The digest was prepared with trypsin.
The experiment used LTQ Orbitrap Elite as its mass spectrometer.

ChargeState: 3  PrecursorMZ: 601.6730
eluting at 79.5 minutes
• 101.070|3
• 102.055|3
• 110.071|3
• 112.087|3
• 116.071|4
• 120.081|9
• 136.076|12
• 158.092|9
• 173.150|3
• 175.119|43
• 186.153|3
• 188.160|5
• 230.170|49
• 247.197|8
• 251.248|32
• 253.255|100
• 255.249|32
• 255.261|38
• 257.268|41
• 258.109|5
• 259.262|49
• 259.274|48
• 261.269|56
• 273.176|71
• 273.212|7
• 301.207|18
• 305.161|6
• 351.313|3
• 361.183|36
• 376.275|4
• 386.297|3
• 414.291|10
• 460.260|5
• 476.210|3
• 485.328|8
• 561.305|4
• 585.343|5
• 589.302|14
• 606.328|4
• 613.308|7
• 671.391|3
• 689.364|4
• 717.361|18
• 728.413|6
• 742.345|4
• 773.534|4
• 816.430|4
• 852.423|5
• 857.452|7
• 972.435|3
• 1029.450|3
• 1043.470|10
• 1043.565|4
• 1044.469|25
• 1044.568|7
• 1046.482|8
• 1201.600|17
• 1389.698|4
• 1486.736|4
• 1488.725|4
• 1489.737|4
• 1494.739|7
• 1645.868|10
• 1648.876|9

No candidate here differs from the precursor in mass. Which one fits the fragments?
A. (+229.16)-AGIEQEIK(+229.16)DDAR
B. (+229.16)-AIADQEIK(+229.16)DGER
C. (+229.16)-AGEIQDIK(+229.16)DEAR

Result: B, (+229.16)-AIADQEIK(+229.16)DGER. Count of matched b and y ions: 6 for A, 8 for B and 3 for C.

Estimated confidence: 98%
Ions assigned:
101.070,imm(Q)
102.055,imm(E)
112.087,imm(R-NH3)
158.092,y1-NH3
175.119,y1
230.170,tag ion
273.212,a1
301.207,b1
361.183,y3
386.297,a2
414.291,b2
476.210,y4
485.328,b3
728.413,b5
857.452,b6